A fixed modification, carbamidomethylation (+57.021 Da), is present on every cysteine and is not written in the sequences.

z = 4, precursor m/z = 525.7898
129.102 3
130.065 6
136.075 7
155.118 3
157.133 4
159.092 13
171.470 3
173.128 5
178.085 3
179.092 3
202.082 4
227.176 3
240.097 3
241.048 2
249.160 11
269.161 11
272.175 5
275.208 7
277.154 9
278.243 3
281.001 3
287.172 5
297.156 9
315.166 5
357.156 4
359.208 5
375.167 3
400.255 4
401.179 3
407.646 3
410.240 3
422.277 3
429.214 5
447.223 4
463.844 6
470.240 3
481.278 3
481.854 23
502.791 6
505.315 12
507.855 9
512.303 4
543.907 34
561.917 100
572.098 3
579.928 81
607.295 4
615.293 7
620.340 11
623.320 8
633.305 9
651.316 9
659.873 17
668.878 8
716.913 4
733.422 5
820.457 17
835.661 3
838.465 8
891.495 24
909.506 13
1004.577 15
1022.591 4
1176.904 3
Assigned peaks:
  275.208 y2 +KK
  422.277 y3 +F
  838.465 y7
  909.506 y8 +A
  1022.591 y9 +L
  668.878 y13 2+
  277.154 b2 +LY
  651.316 b5 +STW
  129.102 y1-H2O
  505.315 y4-H2O
  620.340 y5-H2O
  733.422 y6-H2O
  820.457 y7-H2O
  891.495 y8-H2O
  1004.577 y9-H2O
  502.791 y9-H2O 2+
  659.873 y13-H2O 2+
  716.913 y14-NH3 2+
  447.223 b4-H2O
  633.305 b5-H2O
  249.160 a2
  623.320 a5
  202.082 int(GGS)
  315.166 int(IGGS)
  357.156 int(STW-H2O)
  375.167 int(STW)
  136.075 imm. Y
  159.092 imm. W
Top hit: LYSTWIGGSILASLDTFKK 90%
PTMs: none; Chemical formula: C99H154N22O28; Mass error: -0.1 ppm; Share of listed intensity explained: 39%; Cleavages seen: 8 of 18; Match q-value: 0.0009; Precursor neutral mass: 2099.130 Da; Order not shown by the fragments: L1-Y2, S3-W5, G7-I10, S13-T16

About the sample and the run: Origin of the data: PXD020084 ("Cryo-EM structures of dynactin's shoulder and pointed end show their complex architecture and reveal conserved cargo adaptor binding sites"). Taxonomy: Homo sapiens. Experimental condition: run type: fraction series; material: purified dynactin complex from brain; treatment: BS3 crosslinking; dose: 1.5 mM BS3; time: 2 hours crosslinking at 4 °C; extract: strong cation exchange crosslink enrichment; fraction: SCX fractions 24-27. Proteins were digested with trypsin. Spectra from Orbitrap Fusion Lumos.